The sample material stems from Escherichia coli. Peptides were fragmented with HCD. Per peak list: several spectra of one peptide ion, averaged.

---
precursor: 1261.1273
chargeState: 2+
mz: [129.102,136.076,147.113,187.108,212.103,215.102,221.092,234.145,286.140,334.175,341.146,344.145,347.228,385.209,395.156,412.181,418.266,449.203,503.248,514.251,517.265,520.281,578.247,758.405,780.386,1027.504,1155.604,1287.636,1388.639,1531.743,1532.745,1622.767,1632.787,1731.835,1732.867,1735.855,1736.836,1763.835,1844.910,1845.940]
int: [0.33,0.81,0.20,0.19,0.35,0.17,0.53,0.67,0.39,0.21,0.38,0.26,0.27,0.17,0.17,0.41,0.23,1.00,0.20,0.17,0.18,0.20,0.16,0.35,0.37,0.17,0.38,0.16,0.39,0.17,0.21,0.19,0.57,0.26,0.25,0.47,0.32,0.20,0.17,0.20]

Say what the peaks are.
449.203 -> b4 | 136.076 -> imm Y | 234.145 -> y2 | 1632.787 -> y14 | 221.092 -> b2 | 286.140 -> int GLD | 1155.604 -> y10 | 780.386 -> y7 | 212.103 -> int PN | 129.102 -> y1-H2O | 347.228 -> y3 | 344.145 -> int DVE | 418.266 -> y4 | 1532.745 -> y13 iso1 | 334.175 -> b3 | 147.113 -> y1 | 187.108 -> int DV-CO | 1531.743 -> y13 | 215.102 -> int DV | 385.209 -> int GLDV

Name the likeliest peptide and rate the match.
YGLDVELVTFNDYVLPNEALSK, carrying a sodium ion in place of a proton (+21.982 Da) at an undetermined site (firm, 99%)

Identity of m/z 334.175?
m/z 334.175, ion b3, the first 3 residues (YGL), charge 1+.